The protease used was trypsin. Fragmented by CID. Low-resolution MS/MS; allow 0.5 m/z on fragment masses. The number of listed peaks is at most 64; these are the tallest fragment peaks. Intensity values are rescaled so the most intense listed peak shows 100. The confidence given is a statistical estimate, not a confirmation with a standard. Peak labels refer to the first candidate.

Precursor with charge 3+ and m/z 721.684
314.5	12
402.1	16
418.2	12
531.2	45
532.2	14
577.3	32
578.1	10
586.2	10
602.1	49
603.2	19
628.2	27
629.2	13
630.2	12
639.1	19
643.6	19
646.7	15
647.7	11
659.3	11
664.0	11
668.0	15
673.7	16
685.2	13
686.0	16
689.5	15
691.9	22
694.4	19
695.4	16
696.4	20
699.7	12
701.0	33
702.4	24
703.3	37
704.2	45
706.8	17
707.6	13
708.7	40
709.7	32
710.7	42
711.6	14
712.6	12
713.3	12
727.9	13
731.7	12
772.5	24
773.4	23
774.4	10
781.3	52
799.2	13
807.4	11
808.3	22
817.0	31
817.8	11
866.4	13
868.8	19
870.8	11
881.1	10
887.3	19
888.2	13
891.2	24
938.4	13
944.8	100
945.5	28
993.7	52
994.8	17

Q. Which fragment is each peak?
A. 402.1: y3 or a3, 531.2: y4, 532.2: y4+i, 602.1: y5, 603.2: y5+i, 696.4: b11^2, 701.0: y6, 703.3: y12^2, 731.7: b12^2, 772.5: y7 or b13-18^2, 781.3: b13^2, 817.0: b14^2, 887.3: b7 or y8, 938.4: b16^2

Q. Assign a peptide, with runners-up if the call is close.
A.
* EHYLNTEEFIDAVAENLR, high

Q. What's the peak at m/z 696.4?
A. The ion at m/z 696.4 is b11^2, corresponding to the first 11 residues (EHYLNTEEFID), charge 2+.